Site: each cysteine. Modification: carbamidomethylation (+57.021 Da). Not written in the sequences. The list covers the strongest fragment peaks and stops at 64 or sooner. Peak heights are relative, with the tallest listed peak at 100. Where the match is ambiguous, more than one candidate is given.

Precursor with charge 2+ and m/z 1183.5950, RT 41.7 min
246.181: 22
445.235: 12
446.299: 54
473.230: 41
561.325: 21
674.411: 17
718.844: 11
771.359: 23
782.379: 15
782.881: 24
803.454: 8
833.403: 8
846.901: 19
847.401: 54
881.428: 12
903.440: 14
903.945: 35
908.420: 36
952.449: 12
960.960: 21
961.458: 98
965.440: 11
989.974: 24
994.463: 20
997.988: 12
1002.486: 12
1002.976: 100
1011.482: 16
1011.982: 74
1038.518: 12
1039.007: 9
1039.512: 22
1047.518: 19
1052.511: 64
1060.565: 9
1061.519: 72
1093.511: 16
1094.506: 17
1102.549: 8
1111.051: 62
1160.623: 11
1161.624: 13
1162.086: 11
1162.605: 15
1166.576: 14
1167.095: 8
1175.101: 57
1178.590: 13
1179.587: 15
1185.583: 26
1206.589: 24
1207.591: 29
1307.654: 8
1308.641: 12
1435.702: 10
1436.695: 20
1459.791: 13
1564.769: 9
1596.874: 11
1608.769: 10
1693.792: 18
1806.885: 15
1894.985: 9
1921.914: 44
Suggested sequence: RGAGM(+15.99)PGQHGQITQQELDTVVK, likely or RGAGMP(+15.99)GQHGQITQQELDTVVK, long shot
The fragments leave the site open.
Organism: Homo sapiens
Explained peaks (first sequence):
246.181,y2
446.299,y4
561.325,y5
674.411,y6
771.359,b8
782.379,b15 2+
782.881,b15 2+ isotope
803.454,y7
846.901,b16 2+
903.440,b17 2+
908.420,b9
952.449,b18-NH3 2+
960.960,b18 2+
965.440,b10
1002.486,b19-H2O 2+
1002.976,b19-NH3 2+
1011.482,b19 2+
1052.511,b20-NH3 2+
1093.511,b11
1094.506,b11 isotope
1160.623,y10
1161.624,y10 isotope
1175.101,prec-NH3 2+
1178.590,a12
1179.587,a12 isotope
1206.589,b12
1207.591,b12 isotope
1435.702,b14

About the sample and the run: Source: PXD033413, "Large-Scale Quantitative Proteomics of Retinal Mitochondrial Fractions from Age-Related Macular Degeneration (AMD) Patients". The sample analysed here came from Homo sapiens. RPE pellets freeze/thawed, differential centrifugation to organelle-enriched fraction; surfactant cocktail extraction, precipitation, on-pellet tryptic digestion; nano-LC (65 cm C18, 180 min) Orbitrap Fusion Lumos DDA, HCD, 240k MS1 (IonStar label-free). Protease used: trypsin. Analysis was carried out on Orbitrap Fusion Lumos.